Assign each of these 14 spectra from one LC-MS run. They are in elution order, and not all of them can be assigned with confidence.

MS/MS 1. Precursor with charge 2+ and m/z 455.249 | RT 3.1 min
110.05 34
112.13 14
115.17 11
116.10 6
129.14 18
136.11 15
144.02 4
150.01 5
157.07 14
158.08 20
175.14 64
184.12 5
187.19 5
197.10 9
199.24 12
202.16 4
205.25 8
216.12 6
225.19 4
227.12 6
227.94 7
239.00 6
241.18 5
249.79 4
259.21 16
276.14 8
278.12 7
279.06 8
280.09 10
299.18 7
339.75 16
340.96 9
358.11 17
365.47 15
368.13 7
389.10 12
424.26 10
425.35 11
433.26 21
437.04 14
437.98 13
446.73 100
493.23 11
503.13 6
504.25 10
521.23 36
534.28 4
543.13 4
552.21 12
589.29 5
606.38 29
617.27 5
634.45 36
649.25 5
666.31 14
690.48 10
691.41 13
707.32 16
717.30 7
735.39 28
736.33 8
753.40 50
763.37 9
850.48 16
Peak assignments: 175.14 = y1 +R | 276.14 = y2 +T | 389.10 = y3 +I | 552.21 = y4 +Y | 666.31 = y5 +N | 753.40 = y6 +S | 358.11 = b3 +RSN | 521.23 = b4 +Y | 634.45 = b5 +I | 735.39 = b6 +T | 157.07 = y1-18 | 158.08 = y1-17 | 259.21 = y2-17 | 534.28 = y4-18 | 649.25 = y5-17 | 227.12 = b2-17 | 504.25 = b4-17 | 617.27 = b5-17 | 717.30 = b6-18 | 129.14 = a1 | 216.12 = a2 | 493.23 = a4 | 446.73 = precursor-18^2+ | 136.11 = Y immonium
Candidate peptides:
* RSNYITR, firm
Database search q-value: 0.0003

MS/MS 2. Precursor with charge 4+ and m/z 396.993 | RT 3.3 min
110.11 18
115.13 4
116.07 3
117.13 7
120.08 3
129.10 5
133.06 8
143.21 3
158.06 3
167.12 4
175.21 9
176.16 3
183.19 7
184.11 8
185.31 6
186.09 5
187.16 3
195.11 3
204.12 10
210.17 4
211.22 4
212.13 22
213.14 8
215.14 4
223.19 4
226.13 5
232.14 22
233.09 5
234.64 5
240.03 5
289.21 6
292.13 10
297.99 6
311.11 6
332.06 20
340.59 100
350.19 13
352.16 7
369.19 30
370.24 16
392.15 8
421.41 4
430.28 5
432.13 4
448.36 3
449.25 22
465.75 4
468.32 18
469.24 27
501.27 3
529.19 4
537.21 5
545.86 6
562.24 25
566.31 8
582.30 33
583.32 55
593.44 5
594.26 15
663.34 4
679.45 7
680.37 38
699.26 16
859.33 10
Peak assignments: 175.21 = y1 +R | 680.37 = y5 | 468.32 = b4 | 582.30 = b5 +N | 292.13 = b5^2+ | 679.45 = b6 +P | 340.59 = b6^2+
Candidate peptides:
* KEPLNPLLKTIYR, firm
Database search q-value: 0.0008

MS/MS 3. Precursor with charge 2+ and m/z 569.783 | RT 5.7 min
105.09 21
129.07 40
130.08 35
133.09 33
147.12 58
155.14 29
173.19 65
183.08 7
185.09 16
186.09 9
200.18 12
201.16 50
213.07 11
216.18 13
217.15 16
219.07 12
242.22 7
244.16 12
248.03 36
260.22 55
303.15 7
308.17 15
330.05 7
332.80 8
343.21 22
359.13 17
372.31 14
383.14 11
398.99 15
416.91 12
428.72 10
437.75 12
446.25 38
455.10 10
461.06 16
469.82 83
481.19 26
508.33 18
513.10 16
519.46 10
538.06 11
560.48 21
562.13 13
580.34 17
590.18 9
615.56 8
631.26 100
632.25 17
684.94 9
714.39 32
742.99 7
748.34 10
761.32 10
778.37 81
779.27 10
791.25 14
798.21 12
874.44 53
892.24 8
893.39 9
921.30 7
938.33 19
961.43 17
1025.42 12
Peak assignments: 147.12 = y1 +K | 260.22 = y2 +I | 359.13 = y3 +V | 446.25 = y4 +S | 631.26 = y6 +AN | 778.37 = y7 +M(+15.99) | 938.33 = y8 +C(+57.02) | 469.82 = y8^2+ | 1025.42 = y9 +S | 201.16 = b2 +LS | 508.33 = b4 +C(+57.02)M(+15.99) | 129.07 = y1-18 | 242.22 = y2-18 | 761.32 = y7-17 | 921.30 = y8-17 | 183.08 = b2-18 | 343.21 = b3-18 | 173.19 = a2 | 632.25 = y6 M+1 | 779.27 = y7 M+1
Candidate peptides:
* LSC(+57.02)M(+15.99)ANSVIK, firm
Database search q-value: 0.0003

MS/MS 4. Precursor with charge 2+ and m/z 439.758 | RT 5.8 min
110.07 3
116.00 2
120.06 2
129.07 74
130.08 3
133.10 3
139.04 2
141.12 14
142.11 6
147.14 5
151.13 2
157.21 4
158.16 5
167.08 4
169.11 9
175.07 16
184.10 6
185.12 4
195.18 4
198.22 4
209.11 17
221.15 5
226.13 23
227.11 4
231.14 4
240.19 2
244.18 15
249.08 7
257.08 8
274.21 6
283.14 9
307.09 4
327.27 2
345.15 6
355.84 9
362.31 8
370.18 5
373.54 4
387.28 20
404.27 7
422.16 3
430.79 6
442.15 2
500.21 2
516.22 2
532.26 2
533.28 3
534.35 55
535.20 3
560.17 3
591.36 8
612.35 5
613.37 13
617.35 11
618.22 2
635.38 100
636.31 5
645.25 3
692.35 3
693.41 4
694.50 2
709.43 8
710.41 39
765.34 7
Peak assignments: 175.07 = y1 +R | 274.21 = y2 +V | 387.28 = y3 +I | 534.35 = y4 +F | 635.38 = y5 +T | 244.18 = b2 +DK | 345.15 = b3 +T | 158.16 = y1-17 | 617.35 = y5-18 | 226.13 = b2-18 | 327.27 = b3-18 | 120.06 = F immonium | 535.20 = y4 M+1 | 618.22 = y5-18 M+1 | 636.31 = y5 M+1
Candidate peptides:
* DKTFIVR, firm
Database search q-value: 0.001

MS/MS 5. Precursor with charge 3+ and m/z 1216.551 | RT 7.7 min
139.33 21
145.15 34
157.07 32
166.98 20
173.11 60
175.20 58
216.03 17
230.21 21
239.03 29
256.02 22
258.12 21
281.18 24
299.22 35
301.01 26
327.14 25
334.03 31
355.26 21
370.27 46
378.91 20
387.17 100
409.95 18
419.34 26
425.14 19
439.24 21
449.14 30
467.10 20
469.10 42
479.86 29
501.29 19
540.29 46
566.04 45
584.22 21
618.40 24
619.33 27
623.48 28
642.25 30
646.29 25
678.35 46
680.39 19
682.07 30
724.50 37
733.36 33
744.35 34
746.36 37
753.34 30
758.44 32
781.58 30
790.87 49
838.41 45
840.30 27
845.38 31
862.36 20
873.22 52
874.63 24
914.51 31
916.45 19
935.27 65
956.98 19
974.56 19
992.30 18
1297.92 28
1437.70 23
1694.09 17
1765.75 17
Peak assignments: 175.20 = y1 +R | 387.17 = y3 +PD | 258.12 = y4^2+ +Q | 678.35 = y5 +Y | 838.41 = y6 +C(+57.02) | 1765.75 = y16 | 1297.92 = y25^2+ | 173.11 = b2 +TA | 758.44 = b8 | 845.38 = b9 +S | 916.45 = b10 +A | 157.07 = y1-18 | 355.26 = b4-18 | 145.15 = a2 | 642.25 = b7-17 or y10^2+ | 935.27 = y27^3+ or y7
Candidate peptides:
* TAVTATNVSAHGSQANSPSTPNSAGGYPSPC(+57.02)YQPDR, good
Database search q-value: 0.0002

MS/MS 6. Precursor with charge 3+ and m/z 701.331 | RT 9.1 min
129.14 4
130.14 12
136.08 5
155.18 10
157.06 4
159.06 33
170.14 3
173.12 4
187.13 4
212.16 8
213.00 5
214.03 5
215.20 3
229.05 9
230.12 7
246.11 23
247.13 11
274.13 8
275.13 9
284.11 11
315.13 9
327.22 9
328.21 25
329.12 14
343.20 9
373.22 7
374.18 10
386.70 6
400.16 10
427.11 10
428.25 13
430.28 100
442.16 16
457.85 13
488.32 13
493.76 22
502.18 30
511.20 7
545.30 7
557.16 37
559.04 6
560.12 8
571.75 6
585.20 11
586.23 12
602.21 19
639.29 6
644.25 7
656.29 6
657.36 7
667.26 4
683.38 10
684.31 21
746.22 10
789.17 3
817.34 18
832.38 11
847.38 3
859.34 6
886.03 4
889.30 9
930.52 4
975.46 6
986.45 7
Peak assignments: 430.28 = y4 | 545.30 = y5 +D | 644.25 = y6 +V | 832.38 = y8 +GM | 889.30 = y9 +G | 493.76 = y10^2+ +P | 586.23 = y12^2+ +AI | 400.16 = b3 +RKD | 560.12 = b4 +C(+57.02) | 746.22 = b6 +GE | 502.18 = b8^2+ +WA | 130.14 = y1-17 | 315.13 = y3-18 | 975.46 = a8 | 159.06 = W immonium
Candidate peptides:
* RKDC(+57.02)GEWAIPGGMVDPGEK, firm
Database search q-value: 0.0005

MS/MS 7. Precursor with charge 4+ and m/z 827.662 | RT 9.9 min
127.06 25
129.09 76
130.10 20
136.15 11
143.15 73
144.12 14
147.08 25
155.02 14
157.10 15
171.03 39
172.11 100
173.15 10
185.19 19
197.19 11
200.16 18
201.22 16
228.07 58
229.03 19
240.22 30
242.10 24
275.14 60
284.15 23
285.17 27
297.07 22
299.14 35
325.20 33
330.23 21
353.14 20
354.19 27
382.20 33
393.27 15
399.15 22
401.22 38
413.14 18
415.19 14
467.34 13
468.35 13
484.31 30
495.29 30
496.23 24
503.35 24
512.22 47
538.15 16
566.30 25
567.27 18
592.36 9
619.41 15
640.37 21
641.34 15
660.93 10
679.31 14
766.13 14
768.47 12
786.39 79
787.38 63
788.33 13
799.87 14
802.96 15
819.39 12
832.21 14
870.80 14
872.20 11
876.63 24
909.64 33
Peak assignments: 147.08 = y1 +K | 275.14 = y2 +K | 503.35 = y4 +LD | 786.39 = y7 +PAD | 802.96 = y14^2+ | 172.11 = b2 +GN | 285.17 = b3 +L | 399.15 = b5 +GG | 512.22 = b6 +I | 129.09 = y1-18 | 155.02 = b2-17 | 566.30 = b7-17
Candidate peptides:
* GNLGGIAVDDISINNHISQEDC(+57.02)AKPADLDKK, good
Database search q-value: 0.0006

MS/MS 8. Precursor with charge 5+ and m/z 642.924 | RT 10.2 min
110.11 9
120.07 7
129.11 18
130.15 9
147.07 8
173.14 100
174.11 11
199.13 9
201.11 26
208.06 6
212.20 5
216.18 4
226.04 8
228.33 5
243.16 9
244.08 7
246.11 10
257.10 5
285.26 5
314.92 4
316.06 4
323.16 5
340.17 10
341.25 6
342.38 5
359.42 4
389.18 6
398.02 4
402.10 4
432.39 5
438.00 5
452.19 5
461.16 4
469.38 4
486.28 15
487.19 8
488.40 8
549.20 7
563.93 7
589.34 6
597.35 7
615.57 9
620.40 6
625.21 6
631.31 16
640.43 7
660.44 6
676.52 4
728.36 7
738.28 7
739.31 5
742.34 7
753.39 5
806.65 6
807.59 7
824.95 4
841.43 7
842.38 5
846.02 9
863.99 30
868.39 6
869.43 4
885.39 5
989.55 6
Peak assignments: none
Candidate peptides: unidentified

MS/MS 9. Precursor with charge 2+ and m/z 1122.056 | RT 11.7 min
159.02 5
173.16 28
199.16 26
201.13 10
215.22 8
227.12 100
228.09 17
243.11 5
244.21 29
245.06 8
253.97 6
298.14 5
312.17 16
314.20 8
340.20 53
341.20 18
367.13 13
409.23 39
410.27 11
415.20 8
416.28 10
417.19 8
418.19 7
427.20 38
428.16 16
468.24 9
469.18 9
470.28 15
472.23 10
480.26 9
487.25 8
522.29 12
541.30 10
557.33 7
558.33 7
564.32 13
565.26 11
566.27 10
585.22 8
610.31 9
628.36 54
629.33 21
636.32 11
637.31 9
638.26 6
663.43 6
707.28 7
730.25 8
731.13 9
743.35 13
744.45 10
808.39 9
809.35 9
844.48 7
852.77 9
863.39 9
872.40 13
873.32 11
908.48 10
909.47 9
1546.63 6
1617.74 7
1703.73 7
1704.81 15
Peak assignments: 244.21 = y2 +PK | 472.23 = y4 +PM | 628.36 = y5 +R | 743.35 = y6 +D | 872.40 = y7 +E | 1703.73 = y15 | 201.13 = b2 +SL | 298.14 = b3 +P | 427.20 = b4 +E | 227.12 = y2-17 | 610.31 = y5-18 | 409.23 = b4-18 | 522.29 = b5-18 | 173.16 = a2 | 410.27 = b4-18 M+1 | 629.33 = y5 M+1
Candidate peptides:
* SLPELSASAELC(+57.02)IEDRPMPK, firm
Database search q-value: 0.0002

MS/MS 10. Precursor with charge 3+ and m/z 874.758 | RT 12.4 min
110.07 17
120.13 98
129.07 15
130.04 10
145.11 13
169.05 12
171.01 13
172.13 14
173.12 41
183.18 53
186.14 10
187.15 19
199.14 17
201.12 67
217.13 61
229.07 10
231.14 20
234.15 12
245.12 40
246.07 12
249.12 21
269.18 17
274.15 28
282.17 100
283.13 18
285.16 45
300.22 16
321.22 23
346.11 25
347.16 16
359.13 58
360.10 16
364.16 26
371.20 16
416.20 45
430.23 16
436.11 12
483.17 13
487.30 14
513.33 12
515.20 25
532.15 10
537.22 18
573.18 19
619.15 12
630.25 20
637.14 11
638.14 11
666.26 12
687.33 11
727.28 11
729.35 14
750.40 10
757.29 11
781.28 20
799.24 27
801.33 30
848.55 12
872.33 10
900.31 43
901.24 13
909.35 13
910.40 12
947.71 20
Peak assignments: 234.15 = y2 +SK | 321.22 = y3 +S | 436.11 = y4 +D | 537.22 = y5 +T | 666.26 = y6 +E | 781.28 = y7 +D | 909.35 = y8 +K | 947.71 = y17^2+ | 201.12 = b2 +VT | 300.22 = b3 +V | 371.20 = b4 +A | 729.35 = b7 +PFN | 129.07 = y1-18 | 183.18 = b2-18 | 282.17 = b3-18 | 173.12 = a2 | 848.55 = y15^2+ or b16-18^2+ | 120.13 = F immonium
Candidate peptides:
* VTVAPFNPTVC(+57.02)DALLDKDETDSSK, firm
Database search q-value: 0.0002

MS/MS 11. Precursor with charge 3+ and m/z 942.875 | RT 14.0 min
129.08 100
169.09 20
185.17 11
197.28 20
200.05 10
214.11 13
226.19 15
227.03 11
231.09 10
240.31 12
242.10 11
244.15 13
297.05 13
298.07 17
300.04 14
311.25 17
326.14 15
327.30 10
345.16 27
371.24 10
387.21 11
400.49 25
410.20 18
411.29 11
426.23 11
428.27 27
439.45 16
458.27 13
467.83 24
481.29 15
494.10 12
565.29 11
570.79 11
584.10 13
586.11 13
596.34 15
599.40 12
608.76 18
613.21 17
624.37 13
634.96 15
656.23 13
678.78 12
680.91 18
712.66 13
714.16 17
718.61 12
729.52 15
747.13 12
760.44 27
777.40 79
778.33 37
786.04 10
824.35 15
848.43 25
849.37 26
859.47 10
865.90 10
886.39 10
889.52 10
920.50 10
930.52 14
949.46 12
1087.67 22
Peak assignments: 777.40 = y7 | 848.43 = y8 +A | 1087.67 = y11 +PAA | 949.46 = y19^2+ | 244.15 = b2 +KD | 428.27 = b4 +AL | 729.52 = b7 +TLS | 760.44 = y7-17 | 226.19 = b2-18 | 410.20 = b4-18 | 624.37 = b6-18 | 778.33 = y7 M+1
Candidate peptides:
* KDALTLSLSEQVAAALKPAAAPPPTPLR, good
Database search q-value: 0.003

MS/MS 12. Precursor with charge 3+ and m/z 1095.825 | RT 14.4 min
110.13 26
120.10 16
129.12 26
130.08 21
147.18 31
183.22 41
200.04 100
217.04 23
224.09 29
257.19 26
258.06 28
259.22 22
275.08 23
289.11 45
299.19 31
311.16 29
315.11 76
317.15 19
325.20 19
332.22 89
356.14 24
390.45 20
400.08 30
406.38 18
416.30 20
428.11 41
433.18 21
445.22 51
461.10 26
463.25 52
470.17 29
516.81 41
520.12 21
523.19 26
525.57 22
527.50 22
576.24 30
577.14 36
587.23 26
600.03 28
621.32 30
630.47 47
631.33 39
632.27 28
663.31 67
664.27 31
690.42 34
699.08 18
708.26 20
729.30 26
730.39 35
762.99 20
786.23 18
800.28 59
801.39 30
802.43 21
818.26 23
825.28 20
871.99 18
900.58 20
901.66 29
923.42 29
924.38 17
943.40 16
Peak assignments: 147.18 = y1 +K | 275.08 = y2 +Q | 332.22 = y3 +G | 463.25 = y4 +M | 576.24 = y5 +L | 663.31 = y6 +S | 923.42 = y8 +FI | 943.40 = y25^3+ | 200.04 = b2 +AQ | 299.19 = b3 +V | 587.23 = b5 +C(+57.02)Q | 786.23 = b7 +QA | 129.12 = y1-18 | 257.19 = y2-18 | 445.22 = y4-18 | 110.13 = H immonium | 120.10 = F immonium | 664.27 = y6 M+1 | 924.38 = y8 M+1
Candidate peptides:
* AQVC(+57.02)QQAEHSFAGMPC(+57.02)GIM(+15.99)DQFISLMGQK, tentative
* AQVC(+57.02)QQAEHSFAGM(+15.99)PC(+57.02)GIMDQFISLMGQK, speculative

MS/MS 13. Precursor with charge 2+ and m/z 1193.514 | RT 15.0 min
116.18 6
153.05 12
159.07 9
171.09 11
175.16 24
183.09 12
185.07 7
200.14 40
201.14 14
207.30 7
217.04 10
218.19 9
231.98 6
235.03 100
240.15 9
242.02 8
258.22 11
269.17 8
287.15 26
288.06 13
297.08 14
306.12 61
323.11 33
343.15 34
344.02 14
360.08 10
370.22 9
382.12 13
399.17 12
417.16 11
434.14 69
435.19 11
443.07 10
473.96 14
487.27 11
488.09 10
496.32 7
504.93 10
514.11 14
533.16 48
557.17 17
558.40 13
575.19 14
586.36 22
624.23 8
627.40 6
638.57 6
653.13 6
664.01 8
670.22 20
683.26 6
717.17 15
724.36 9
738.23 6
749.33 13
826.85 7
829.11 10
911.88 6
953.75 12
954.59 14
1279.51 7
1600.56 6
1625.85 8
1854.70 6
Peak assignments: 175.16 = y1 +R | 586.36 = y4 +TFY | 717.17 = y5 +M | 1279.51 = y10 | 1625.85 = y13 +NMT | 235.03 = b2 +M(+15.99)S | 306.12 = b3 +A | 434.14 = b4 +Q | 533.16 = b5 +V | 217.04 = b2-18 | 417.16 = b4-17 | 435.19 = b4 M+1
Candidate peptides:
* M(+15.99)SAQVPMNMTITGC(+57.02)MMTFYR, good
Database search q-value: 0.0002

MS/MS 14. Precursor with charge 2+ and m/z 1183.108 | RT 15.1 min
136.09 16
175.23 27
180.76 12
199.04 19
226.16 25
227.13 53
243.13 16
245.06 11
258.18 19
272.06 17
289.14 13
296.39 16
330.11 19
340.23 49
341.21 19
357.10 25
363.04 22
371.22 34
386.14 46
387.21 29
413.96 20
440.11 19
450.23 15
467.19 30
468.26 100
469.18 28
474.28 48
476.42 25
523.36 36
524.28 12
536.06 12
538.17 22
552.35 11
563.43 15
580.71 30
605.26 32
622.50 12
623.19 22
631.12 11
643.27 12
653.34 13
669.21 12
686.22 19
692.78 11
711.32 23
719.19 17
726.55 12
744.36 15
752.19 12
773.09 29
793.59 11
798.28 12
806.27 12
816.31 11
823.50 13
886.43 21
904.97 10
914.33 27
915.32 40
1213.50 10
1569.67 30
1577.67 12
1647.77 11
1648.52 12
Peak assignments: 175.23 = y1 +R | 289.14 = y2 +N | 386.14 = y3 +P | 523.36 = y4 +H | 622.50 = y5 +V | 914.33 = y7 +YE | 1213.50 = y10 +IAD | 330.11 = b3 +ESL | 669.21 = b6 +PEL | 272.06 = y2-17 | 605.26 = y5-17 | 199.04 = b2-18 | 538.17 = b5-18 | 136.09 = Y immonium | 524.28 = y4 M+1
Candidate peptides:
* ESLPELQIEIIADYEVHPNR, good
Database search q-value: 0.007

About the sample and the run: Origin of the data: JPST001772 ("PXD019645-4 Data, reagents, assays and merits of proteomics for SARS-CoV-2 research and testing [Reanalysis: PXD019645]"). Cell lysates digested, fractionated, analysed by LC-MS/MS on an Orbitrap Fusion Lumos. Peptides were generated by digestion with trypsin. Analysis was carried out on Orbitrap Fusion Lumos. Fragment m/z values are accurate only to about 0.5.